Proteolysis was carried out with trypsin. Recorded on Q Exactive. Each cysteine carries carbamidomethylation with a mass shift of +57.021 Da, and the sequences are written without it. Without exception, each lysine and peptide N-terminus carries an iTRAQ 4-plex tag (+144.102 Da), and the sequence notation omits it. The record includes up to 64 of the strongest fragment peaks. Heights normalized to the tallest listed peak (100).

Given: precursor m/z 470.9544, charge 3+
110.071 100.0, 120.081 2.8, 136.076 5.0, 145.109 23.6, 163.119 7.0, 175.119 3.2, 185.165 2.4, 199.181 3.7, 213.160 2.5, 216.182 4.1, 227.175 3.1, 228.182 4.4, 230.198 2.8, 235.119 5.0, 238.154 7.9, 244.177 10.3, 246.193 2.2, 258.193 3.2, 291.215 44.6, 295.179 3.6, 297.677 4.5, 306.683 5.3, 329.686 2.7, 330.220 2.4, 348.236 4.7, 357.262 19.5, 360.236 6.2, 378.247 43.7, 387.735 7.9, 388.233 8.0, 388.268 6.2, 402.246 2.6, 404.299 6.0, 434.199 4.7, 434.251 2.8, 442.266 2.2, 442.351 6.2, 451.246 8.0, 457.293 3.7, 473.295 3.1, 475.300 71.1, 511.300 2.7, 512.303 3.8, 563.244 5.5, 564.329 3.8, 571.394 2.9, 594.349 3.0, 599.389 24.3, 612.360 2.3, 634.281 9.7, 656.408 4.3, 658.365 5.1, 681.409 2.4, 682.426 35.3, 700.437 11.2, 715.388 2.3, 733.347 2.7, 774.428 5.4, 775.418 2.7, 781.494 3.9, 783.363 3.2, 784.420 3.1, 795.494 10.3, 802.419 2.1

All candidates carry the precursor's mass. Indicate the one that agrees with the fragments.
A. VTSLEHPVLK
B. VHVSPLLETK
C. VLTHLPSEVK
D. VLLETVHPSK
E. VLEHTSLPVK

Chosen: D (VLLETVHPSK). Matched b and y ions: 3 for A, 2 for B, 4 for C, 10 for D and 4 for E.

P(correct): 0.99
Interpreted peaks: imm H at 110.071, tag ion at 145.109, int(LL-CO) at 199.181, a_1 at 216.182, int(LL) at 227.175, int(HP) at 235.119, y_3++ at 238.154, b_1 at 244.177, y_1 at 291.215, y_4-H2O++ at 297.677, y_4++ at 306.683, b_2 at 357.262, y_2-H2O at 360.236, y_2 at 378.247, a_3 at 442.351, y_3-H2O at 457.293, y_3 at 475.300, a_4 at 571.394, y_4-H2O at 594.349, b_4 at 599.389, y_4 at 612.360, b_5-H2O at 682.426, b_5 at 700.437, b_6-H2O at 781.494